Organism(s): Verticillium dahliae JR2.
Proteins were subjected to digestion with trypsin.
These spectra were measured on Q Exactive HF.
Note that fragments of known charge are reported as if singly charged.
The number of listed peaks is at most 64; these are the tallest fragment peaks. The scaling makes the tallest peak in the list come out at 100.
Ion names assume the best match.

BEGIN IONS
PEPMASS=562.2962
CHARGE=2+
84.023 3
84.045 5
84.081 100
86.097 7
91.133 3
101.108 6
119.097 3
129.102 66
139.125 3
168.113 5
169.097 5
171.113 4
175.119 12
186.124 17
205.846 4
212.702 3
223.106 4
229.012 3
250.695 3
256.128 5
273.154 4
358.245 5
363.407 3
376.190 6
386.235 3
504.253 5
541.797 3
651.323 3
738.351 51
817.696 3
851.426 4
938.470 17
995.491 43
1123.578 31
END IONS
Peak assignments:
- 175.119: y1 +R
- 376.190: y4 +GSG
- 504.253: y5 +Q
- 651.323: y6 +F
- 738.351: y7 +S
- 851.426: y8 +I
- 938.470: y9 +S
- 995.491: y10 +G
- 186.124: b2 +KG
- 273.154: b3 +S
- 386.235: b4 +I
- 168.113: b2-18
- 169.097: b2-17
- 256.128: b3-17
- 101.108: a1
- 358.245: a4
- 1123.578: prec
- 84.045: immonium Q-17
- 84.081: immonium K-17
- 86.097: immonium L/I
Suggested sequence: KGSISFQGSGR
Confidence: 0.99
Modified residues: none; Elemental formula: C47H78N16O16; Matched intensity: 76%; Backbone bonds with an ion: 8 of 10; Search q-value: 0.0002; Order not fixed by the main ion series: G8-G10